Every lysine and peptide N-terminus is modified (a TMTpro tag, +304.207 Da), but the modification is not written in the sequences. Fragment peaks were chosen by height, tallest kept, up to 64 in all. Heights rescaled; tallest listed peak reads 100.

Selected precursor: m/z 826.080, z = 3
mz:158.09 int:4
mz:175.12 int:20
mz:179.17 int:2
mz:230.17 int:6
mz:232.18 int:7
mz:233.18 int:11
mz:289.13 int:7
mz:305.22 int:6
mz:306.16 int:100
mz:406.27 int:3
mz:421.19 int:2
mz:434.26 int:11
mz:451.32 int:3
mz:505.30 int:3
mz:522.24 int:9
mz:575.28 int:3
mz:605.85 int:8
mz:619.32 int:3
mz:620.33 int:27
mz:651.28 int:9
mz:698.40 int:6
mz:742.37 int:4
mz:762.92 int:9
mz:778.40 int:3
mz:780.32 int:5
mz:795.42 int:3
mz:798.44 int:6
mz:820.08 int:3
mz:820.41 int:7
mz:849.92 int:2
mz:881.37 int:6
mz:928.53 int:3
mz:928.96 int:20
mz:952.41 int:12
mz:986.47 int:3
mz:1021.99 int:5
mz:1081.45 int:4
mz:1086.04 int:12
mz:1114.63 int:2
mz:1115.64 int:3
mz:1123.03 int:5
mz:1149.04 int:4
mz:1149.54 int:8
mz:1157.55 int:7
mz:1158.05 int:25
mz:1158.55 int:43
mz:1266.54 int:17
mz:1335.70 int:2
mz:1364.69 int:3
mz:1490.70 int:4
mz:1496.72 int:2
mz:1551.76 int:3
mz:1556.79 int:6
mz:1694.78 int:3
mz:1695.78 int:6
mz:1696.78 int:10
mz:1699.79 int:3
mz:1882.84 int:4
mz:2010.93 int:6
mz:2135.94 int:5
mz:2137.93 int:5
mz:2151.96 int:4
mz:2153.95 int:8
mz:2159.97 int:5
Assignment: EADGTKGQEATEETDMR (very high)
Mods: only the fixed ones
Chemical formula: C88[13C]14H168N24[15N]4O40S
Ion assignments: 306.16 -> y2 | 620.33 -> b3 | 175.12 -> y1 | 928.96 -> y14++ | 1266.54 -> y11 | 952.41 -> y8 | 1086.04 -> b15++ | 434.26 -> b1 | 651.28 -> y5 | 522.24 -> y4 | 762.92 -> b9++ | 605.85 -> b6++ | 289.13 -> y2-NH3 | 820.41 -> precursor-NH3+++ | 698.40 -> b8++ | 305.22 -> intact tag | 798.44 -> b10++ | 881.37 -> y7 | 1021.99 -> y16++ | 780.32 -> y6 | 1081.45 -> y9 | 158.09 -> y1-NH3 | 505.30 -> b2 | 820.08 -> precursor-H2O+++ | 778.40 -> b5 | 406.27 -> a1 | 986.47 -> y15++ | 421.19 -> y3 | 849.92 -> y12++

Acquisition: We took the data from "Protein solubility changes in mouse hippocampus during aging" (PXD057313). The sample was sourced from Mus musculus. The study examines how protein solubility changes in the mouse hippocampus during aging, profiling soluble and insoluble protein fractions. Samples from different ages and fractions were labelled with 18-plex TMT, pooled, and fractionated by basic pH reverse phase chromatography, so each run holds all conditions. Sample details: run type: fraction series; material: hippocampus; fraction: 15. enzyme=trypsin. MS2 spectra: HCD, acquired on Orbitrap Exploris 480.